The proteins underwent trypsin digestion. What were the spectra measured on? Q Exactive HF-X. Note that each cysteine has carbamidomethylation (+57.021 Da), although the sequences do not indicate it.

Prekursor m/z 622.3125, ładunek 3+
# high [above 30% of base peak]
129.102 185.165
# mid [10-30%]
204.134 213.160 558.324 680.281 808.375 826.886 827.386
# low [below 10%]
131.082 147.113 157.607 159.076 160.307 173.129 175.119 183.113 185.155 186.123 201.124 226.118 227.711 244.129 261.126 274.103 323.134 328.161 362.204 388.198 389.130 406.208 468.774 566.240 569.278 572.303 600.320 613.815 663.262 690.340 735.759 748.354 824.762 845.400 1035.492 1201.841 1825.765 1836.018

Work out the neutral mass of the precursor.
Evaluating 3 × (m/z − 1.00728) gives 1863.916 Da.

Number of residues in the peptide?
16 amino acid residues.

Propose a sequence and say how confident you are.
VLSADDKTNIKNCW[Oxidation]GK
Estimated probability: 90%

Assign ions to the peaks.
{"y(1)-H2O": 129.10, "int(SA-CO)": 131.08, "y(1)": 147.11, "int(SA)": 159.08, "int(LS-CO)": 173.13, "int(LS-H2O)": 183.11, "a(2)": 185.17, "y(2)-H2O": 186.12, "int(LS)": 201.12, "y(2)": 204.13, "b(2)": 213.16, "int(DK)": 244.13, "int(SAD)": 274.10, "y(3)-H2O": 388.20, "int(SADD)": 389.13, "y(3)": 406.21, "y(4)": 566.24, "y(5)": 680.28, "y(11) 2+": 690.34, "y(6)": 808.38, "y(14) 2+": 826.89, "y(14) 2+ iso1": 827.39}

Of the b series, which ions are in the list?
b2.

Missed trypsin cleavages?
The peptide has 2, after K7 and K11.